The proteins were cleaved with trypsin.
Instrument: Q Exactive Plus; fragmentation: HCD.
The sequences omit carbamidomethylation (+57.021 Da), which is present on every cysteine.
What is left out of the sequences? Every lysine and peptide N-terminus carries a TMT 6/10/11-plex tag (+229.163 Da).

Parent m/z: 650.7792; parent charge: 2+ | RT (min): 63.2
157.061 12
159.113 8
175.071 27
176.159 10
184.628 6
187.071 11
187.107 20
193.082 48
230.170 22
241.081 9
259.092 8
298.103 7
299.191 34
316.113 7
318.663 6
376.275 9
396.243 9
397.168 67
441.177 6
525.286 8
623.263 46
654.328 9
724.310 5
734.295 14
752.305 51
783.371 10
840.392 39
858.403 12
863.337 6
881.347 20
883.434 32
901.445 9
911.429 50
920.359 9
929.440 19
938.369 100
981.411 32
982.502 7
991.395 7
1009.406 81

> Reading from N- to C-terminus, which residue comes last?
It is serine (S).

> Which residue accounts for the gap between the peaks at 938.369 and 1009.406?
The step is 71.037; alanine (A) has residue mass 71.037 and matches it.

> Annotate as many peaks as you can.
y2 +SS at 193.082, b1 +S(+79.97) at 397.168, b3 +PE at 623.263, b4 +E at 752.305, b5 +E at 881.347, b6 +G at 938.369, b7 +A at 1009.406, y2-H2O at 175.071, b2-H3PO4 at 396.243, b3-H3PO4 at 525.286, b4-H3PO4 at 654.328, b4-H2O at 734.295, b5-H3PO4 at 783.371, b5-H2O at 863.337, b6-H3PO4 at 840.392, b6-H2O at 920.359, b7-H3PO4 at 911.429, b7-H2O at 991.395, a4 at 724.310, a7 at 981.411, int. VS-CO at 159.113, int. EG at 187.071, int. VS at 187.107, int. EE-H2O at 241.081, int. EE at 259.092, int. EEG-H2O at 298.103, int. EEG at 316.113, whole tag at 230.170

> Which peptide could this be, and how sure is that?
{"S(+79.97)PEEEGAVSS": "99%"}

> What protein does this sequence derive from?
Serine/arginine-rich splicing factor 2 (SRSF2, Q01130), residues 212 to 221.